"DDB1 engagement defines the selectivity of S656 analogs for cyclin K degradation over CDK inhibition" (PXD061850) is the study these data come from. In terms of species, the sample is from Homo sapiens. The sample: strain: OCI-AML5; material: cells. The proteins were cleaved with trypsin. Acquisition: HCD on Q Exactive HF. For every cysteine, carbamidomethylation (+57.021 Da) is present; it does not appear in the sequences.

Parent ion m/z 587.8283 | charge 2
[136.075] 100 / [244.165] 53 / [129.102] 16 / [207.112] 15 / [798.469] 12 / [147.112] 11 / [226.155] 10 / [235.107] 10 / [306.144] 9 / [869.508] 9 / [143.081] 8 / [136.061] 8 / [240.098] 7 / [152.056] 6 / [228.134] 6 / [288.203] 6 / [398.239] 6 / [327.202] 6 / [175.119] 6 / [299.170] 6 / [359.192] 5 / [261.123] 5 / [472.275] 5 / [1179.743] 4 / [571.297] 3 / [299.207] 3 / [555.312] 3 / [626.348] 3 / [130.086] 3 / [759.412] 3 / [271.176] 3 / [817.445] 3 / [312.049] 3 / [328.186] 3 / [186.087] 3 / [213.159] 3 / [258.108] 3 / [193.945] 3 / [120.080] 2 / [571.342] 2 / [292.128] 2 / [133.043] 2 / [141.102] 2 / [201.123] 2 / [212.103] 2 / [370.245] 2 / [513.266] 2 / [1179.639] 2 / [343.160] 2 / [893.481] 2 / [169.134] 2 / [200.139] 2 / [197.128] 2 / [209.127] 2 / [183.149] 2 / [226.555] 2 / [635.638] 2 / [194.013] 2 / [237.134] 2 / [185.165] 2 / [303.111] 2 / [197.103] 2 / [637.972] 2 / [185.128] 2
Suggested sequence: AAYAGGLVLDPK, confident
Modified residues: none
Elemental formula: C54H87N13O16
Mass error: +2.3 ppm
Intensity explained: 71%
Bond coverage: 8 of 11
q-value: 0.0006
Protein match: DNA polymerase alpha catalytic subunit (POLA1, P09884)
Organism: Homo sapiens
Precursor neutral mass: 1173.642 Da
Order taken from the database: G5-L7
Ion assignments: 147.112 y1, 244.165 y2, 359.192 y3, 472.275 y4, 571.342 y5, 798.469 y8, 869.508 y9, 143.081 b2, 306.144 b3, 129.102 y1-H2O, 130.086 y1-NH3, 226.155 y2-H2O, 185.165 internal LV-CO, 186.087 internal AGG, 207.112 internal AY-CO, 213.159 internal LV, 228.134 internal GGL, 235.107 internal AY, 292.128 internal YAG, 299.170 internal AGGL, 327.202 internal GGLV, 328.186 internal VLD, 136.075 immonium Y